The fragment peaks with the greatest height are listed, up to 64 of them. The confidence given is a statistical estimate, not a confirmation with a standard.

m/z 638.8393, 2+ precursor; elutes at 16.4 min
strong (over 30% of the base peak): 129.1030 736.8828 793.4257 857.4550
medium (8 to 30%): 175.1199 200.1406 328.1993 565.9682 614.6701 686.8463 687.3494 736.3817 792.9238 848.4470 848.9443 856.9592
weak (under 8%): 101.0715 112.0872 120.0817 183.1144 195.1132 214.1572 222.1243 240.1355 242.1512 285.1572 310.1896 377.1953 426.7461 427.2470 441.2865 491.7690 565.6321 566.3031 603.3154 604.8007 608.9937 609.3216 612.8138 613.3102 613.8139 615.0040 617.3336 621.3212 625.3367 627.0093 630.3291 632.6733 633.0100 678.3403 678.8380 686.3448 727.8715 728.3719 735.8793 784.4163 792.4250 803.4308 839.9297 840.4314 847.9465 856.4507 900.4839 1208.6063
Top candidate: GYRPEEGLSLR
Assignment confidence: 0.90
Alternatives: nothing close
Elemental formula: C55H89N17O18
Calculated monoisotopic mass: 1275.6571 Da
Precursor mass error: +5.4 ppm
Explained intensity: 5%
Bonds covered: 3 of 10
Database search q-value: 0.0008
Protein: Actin-like ATPase involved in cell division (DEACI_1911, A0A8S0XWT7)
Species: Acididesulfobacillus acetoxydans
Order taken from the database: G1-R3, E5-L10
Fragment matches: y1 +R (175.1199), y7 (803.4308), y8 +P (900.4839), b3 +GYR (377.1953), precursor-NH3^2 (630.3291), imm(R-NH3) (112.0872)

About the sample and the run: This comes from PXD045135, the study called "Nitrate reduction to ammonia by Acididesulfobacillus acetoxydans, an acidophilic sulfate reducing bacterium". The sample comes from Acididesulfobacillus acetoxydans. Conditions of this sample: strain: DSM 29876; material: cells; medium: anoxic basal medium with glycerol and yeast extract; time: mid-exponential phase; treatment: sulfate as electron acceptor (20 mM sulfate). Digestion was done with trypsin. Fragmentation: HCD; instrument: Orbitrap Exploris 480.